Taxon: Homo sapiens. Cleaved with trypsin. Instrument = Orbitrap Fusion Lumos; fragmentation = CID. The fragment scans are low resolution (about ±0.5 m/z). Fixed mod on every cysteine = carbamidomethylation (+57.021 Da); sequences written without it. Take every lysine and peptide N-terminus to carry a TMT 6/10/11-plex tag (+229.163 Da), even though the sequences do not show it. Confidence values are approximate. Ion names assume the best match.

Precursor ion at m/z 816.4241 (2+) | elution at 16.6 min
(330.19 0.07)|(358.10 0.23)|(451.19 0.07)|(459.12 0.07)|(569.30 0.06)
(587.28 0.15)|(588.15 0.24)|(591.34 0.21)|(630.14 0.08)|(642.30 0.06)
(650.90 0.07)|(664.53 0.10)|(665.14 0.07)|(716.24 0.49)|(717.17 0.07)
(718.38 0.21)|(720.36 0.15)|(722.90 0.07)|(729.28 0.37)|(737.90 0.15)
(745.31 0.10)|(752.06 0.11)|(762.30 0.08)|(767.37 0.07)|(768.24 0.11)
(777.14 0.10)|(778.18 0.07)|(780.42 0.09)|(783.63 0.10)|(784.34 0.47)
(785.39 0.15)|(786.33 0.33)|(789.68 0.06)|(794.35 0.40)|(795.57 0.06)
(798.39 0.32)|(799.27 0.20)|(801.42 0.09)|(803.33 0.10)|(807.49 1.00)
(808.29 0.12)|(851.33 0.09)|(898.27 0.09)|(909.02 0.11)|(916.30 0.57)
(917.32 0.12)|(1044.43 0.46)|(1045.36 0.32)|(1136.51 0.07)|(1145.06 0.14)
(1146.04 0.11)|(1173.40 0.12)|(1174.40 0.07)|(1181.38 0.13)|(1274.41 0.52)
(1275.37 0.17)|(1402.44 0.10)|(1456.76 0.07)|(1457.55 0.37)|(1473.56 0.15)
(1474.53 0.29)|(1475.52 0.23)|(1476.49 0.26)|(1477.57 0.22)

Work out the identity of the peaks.
330.19 → a1
358.10 → b1
451.19 → y3
459.12 → b2
569.30 → b3-H2O
587.28 → b3 or y9²⁺
588.15 → y4
591.34 → b8²⁺
716.24 → y5 or b4
729.28 → b10²⁺
803.33 → b5
807.49 → precursor-H2O²⁺
898.27 → b6-H2O or y7-H2O
916.30 → y7
917.32 → y7 13C
1044.43 → b7
1045.36 → y8
1173.40 → y9
1174.40 → y9 13C
1181.38 → b8
1274.41 → y10
1275.37 → y10 13C
1457.55 → b10

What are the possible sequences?
1) QTQESIQHFER: 99%

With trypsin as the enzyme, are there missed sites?
It has none.

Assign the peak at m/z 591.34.
The signal at m/z 591.34 is annotated b8²⁺: the first 8 residues (QTQESIQH), charge 2+.